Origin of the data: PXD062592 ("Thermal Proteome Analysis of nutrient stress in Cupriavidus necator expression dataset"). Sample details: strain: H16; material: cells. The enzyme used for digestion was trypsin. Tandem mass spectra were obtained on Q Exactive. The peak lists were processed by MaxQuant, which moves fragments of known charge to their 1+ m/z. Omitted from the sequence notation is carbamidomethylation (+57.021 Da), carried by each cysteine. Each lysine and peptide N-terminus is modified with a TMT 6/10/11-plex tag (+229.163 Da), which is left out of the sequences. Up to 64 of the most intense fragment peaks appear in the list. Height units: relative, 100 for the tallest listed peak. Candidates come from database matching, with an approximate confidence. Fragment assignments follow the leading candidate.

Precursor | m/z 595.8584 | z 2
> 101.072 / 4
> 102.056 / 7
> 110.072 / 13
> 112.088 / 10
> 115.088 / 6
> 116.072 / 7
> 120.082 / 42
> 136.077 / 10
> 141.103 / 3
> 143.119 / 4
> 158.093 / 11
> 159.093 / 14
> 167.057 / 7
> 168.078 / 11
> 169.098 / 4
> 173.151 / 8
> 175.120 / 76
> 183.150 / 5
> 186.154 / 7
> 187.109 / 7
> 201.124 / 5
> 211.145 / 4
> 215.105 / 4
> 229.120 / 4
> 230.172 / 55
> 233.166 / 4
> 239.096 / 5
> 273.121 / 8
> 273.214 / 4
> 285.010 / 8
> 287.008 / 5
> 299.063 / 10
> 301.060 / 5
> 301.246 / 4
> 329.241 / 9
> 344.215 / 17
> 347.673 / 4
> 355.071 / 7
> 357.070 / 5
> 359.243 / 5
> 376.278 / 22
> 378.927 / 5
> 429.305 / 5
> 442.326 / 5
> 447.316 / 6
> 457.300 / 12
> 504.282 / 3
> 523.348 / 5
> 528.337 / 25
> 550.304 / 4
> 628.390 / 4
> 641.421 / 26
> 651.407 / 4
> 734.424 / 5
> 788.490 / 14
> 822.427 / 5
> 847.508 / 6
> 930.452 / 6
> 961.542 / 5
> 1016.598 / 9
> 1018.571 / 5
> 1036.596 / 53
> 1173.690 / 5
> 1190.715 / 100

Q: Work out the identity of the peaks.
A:
112.088,immonium R-NH3
120.082,immonium F
158.093,y1-NH3+
175.120,y1+
230.172,intact tag
273.121,y2-NH3+
344.215,b1+
429.305,a2+
457.300,b2+
528.337,b3+
550.304,y4+
641.421,b4+
734.424,y6+
788.490,b5+
847.508,y7+
1016.598,b7+
1190.715,precursor+

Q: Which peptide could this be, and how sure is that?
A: {"NLAIFLDR": 0.99}

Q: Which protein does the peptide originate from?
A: Glutamine-dependent NAD(+) synthetase (nadE, Q0KDM4), residues 625 to 632.

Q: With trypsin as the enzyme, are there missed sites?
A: Count: 0.

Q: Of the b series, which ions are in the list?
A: b1, b2, b3, b4, b5 and b7.